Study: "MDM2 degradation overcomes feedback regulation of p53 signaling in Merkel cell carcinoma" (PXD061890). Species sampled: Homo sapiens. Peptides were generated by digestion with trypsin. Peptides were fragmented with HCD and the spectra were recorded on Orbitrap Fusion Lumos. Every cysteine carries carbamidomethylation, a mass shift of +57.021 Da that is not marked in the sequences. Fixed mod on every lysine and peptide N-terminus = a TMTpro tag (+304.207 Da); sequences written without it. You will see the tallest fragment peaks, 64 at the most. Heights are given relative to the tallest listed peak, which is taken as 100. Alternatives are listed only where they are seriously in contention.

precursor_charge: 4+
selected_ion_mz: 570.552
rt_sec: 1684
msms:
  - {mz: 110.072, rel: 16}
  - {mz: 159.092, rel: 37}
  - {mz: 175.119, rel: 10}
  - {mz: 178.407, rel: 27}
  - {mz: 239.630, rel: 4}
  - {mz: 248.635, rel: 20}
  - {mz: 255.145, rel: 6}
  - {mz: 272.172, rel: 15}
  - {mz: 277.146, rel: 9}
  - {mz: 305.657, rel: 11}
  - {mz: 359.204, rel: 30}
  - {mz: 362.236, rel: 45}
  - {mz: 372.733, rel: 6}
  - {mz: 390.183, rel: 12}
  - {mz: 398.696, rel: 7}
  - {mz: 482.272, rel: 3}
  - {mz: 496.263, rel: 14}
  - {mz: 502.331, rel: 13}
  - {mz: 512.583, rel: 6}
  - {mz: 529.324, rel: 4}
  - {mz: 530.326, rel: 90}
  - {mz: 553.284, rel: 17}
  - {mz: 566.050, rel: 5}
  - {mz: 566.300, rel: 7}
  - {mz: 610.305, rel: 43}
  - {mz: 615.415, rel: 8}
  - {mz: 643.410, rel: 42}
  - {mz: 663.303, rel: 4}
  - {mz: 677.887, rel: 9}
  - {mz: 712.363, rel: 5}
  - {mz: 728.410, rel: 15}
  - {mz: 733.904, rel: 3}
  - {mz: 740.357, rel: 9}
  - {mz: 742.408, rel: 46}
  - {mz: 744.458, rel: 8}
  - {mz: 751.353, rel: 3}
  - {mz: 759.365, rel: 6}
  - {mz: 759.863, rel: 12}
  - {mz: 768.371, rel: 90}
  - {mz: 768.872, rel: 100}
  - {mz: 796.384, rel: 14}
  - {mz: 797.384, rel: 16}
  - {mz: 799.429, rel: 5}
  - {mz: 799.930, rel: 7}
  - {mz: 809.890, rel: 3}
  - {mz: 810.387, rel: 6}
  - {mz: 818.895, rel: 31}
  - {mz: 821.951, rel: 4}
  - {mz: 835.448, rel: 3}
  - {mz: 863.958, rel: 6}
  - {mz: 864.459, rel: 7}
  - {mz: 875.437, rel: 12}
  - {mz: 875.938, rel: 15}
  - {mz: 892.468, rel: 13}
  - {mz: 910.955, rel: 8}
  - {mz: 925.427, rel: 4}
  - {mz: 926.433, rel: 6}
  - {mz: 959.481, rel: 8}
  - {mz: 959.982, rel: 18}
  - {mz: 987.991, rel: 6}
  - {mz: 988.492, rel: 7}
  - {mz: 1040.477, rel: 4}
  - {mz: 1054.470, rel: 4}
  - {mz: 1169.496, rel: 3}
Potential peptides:
1. GPALTPIRDEEWGGHSPR (prob. 99%)
Modified residues: only the fixed ones
Chemical formula: C94[13C]7H156N28[15N]2O30
Theoretical neutral mass: 2278.1779 Da
Explained intensity: 89%
Backbone bonds with an ion: 16 of 17
Source protein: Lipolysis-stimulated lipoprotein receptor (LSR, Q86X29)
Neutral mass: 2278.179 Da
Peak identities: 768.872 = y13++ M+1, 768.371 = y13++, 530.326 = b3, 742.408 = b11++, 362.236 = b1, 610.305 = y6, 643.410 = b4, 159.092 = imm(W), 818.895 = y14++, 359.204 = y3, 248.635 = y4++, 959.982 = y17++ M+1, 553.284 = y5, 110.072 = imm(H), 875.938 = y15++ M+1, 272.172 = y2, 496.263 = y4, 796.384 = y7, 502.331 = a3, 892.468 = b14++, 875.437 = y15++, 759.863 = y13-NH3++, 390.183 = y7-NH3++, 305.657 = y6++, 175.119 = y1, 277.146 = y5++, 677.887 = b10++, 740.357 = internal PIRDEE, 744.458 = b5, 615.415 = a4, 910.955 = y16++, 959.481 = y17++, 864.459 = b13++ M+1, 566.300 = parent-NH3++++, 398.696 = y7++, 759.365 = y13-H2O++, 863.958 = b13++, 512.583 = y13+++, 255.145 = y2-NH3, 810.387 = y14-NH3++, 566.050 = parent-H2O++++, 925.427 = y8, 663.303 = y11++, 239.630 = y4-H2O++, 1054.470 = y9, 835.448 = b12++, 482.272 = internal PIRD, 809.890 = y14-H2O++, 1169.496 = y10